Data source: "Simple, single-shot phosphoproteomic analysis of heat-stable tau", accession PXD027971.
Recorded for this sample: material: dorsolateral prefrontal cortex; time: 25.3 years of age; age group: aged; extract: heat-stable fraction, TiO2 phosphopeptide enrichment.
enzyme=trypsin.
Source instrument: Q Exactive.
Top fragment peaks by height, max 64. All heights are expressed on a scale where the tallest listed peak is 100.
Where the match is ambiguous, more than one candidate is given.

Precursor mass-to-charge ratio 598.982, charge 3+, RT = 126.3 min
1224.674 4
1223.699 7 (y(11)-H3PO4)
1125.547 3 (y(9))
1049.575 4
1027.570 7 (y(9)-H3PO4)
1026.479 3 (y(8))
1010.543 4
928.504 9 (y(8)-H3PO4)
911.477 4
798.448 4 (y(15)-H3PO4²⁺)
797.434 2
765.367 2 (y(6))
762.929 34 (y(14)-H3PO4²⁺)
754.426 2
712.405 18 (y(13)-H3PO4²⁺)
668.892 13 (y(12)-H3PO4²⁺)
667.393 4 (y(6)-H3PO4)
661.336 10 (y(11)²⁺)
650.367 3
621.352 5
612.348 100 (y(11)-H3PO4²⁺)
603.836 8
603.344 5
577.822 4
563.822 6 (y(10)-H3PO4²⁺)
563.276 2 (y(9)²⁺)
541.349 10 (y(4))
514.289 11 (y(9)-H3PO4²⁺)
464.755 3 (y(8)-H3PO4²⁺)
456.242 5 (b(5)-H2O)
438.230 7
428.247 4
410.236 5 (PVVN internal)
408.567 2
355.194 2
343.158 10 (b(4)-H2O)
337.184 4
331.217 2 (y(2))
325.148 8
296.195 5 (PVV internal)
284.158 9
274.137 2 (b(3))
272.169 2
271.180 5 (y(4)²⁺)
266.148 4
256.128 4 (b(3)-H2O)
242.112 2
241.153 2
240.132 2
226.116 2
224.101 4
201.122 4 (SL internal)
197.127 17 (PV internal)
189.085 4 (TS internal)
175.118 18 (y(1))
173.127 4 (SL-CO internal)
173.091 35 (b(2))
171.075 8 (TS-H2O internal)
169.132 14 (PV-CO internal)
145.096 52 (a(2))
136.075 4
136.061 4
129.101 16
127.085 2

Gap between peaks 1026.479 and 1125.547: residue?
The gap comes to 99.068. The residue that fits is valine (V), residue mass 99.068.

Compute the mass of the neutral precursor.
M = (m/z − 1.00728) × 3 = 1793.924 Da.

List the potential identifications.
TATSLPVVNFGS(ph)PLRR
Estimated probability: 99%

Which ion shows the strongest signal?
That peak, m/z 612.348, is y(11)-H3PO4²⁺: the last 11 residues (PVVNFGSPLRR), charge 2+ after loss of phosphoric acid.

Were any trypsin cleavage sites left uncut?
1 left uncut: after R15.